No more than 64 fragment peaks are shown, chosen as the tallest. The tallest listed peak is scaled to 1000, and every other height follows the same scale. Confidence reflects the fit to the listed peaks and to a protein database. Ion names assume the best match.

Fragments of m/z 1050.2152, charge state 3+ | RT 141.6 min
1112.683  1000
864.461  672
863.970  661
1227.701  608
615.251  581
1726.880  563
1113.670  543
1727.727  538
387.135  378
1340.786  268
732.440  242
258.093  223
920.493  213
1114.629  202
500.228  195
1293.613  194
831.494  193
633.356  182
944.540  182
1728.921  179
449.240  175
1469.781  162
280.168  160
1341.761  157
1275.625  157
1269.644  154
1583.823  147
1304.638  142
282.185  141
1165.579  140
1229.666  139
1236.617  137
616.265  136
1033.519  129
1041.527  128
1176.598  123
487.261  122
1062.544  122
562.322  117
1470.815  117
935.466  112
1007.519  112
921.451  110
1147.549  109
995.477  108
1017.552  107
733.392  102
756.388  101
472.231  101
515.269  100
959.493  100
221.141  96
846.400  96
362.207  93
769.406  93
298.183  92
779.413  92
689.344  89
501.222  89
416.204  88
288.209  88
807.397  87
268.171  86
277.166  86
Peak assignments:
362.207 → y3 +SQK
449.240 → y4 +S
562.322 → y5 +L
633.356 → y6 +A
732.440 → y7 +V
831.494 → y8 +V
1112.683 → y11 +PAL
1227.701 → y12 +D
1340.786 → y13 +I
416.204 → b4
515.269 → b5 +V
1165.579 → b11
1236.617 → b12 +A
1293.613 → b13 +G
1062.544 → y21-H2O²⁺
1147.549 → b11-H2O
1275.625 → b13-H2O
282.185 → int PAL
Match: VAMNVYELSSAAGLP(+15.99)C(+57.02)EIDPALVVALSSQK
Certainty: 0.45
Alternative assignments: VAM(+15.99)NVYELSSAAGLPC(+57.02)EIDPALVVALSSQK, probability 0.45
From protein: Nck-associated protein 1 (NCKAP1, Q9Y2A7) | Protein positions: 954-983 | Taxon: Homo sapiens | Measured neutral mass: 3147.624 Da

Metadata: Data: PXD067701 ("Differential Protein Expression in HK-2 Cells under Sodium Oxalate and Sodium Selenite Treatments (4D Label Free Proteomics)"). The sample derives from Homo sapiens. Human proximal tubular HK-2 cells were exposed to sodium oxalate (with sodium selenite also studied) to investigate oxalate-induced injury and ferroptosis by label-free proteomics. These runs hold untreated HK-2 cells and sodium oxalate-treated cells, three replicates each. Conditions of this sample: strain: HK-2; material: cells. Cleavage enzyme: trypsin. MS/MS on Q Exactive, fragmentation by HCD.